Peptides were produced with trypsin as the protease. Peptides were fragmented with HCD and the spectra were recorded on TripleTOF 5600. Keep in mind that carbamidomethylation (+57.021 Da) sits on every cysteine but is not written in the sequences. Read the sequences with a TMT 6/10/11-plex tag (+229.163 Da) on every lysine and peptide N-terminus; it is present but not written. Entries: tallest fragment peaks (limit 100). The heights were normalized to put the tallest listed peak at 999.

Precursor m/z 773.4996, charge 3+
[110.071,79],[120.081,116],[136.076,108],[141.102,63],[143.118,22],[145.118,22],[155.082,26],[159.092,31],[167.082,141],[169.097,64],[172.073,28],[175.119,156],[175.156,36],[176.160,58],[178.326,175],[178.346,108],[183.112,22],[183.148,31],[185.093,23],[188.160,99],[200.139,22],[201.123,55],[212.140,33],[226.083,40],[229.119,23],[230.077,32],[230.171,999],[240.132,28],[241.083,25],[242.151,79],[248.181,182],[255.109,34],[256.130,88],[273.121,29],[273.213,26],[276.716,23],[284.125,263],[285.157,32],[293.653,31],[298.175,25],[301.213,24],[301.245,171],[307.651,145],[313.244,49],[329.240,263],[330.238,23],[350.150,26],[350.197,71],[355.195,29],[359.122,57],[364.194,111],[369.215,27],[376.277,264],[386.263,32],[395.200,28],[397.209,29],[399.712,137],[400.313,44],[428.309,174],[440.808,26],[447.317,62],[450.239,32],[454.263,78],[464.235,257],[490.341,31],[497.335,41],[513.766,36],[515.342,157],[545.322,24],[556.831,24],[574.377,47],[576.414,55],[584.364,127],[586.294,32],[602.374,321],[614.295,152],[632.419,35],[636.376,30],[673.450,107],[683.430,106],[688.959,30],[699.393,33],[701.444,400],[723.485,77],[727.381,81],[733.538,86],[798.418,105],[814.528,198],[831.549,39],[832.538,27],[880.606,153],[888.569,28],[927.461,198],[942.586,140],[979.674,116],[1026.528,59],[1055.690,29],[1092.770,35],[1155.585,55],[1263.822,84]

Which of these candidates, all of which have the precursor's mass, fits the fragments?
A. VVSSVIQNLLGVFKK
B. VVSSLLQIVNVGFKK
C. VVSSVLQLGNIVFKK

The answer is C. b and y ions matched: 14 for A, 8 for B and 17 for C.

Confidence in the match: secure
Explained peaks:
376.277	y(1)
733.538	y(2)
880.606	y(3)
440.808	y(3)^2+
979.674	y(4)
490.341	y(4)^2+
1092.770	y(5)
1263.822	y(7)
632.419	y(7)^2+
688.959	y(8)^2+
329.240	b(1)
428.309	b(2)
515.342	b(3)
602.374	b(4)
701.444	b(5)
814.528	b(6)
942.586	b(7)
497.335	b(3)-H2O
584.364	b(4)-H2O
683.430	b(5)-H2O
301.245	a(1)
400.313	a(2)
574.377	a(4)
673.450	a(5)
285.157	LGN internal
120.081	imm F
230.171	intact tag